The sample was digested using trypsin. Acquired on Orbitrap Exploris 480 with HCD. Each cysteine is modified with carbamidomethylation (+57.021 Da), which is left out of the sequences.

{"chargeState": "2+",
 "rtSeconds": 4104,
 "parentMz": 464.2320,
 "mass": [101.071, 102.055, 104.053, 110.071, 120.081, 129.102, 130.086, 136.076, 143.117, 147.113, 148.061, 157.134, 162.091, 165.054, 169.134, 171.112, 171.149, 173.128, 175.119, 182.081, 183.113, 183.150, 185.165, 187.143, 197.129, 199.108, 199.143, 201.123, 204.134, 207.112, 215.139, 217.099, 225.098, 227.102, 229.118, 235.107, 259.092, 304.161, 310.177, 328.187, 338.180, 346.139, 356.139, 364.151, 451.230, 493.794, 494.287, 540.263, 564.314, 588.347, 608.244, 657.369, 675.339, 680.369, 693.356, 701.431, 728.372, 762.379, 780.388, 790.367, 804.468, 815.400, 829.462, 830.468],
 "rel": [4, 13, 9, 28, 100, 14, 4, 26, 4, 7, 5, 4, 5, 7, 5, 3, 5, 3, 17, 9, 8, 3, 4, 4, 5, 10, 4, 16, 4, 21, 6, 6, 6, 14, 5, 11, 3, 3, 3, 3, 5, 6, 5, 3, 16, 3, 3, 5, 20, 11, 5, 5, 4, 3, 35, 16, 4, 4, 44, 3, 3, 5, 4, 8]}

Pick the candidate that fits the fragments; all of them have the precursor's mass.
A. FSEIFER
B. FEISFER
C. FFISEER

Pick A, FSEIFER.

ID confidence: near certain, 99%
Peak labels:
ion	m/z
y1	175.12
y2	304.16
y3	451.23
y4	564.31
y5	693.36
y6	780.39
b2	235.11
b3	364.15
y5-H2O	675.34
y5-H2O^2+	338.18
y6-H2O	762.38
b2-H2O	217.10
b3-H2O	346.14
a2	207.11
Imm-E	102.06
Imm-F	120.08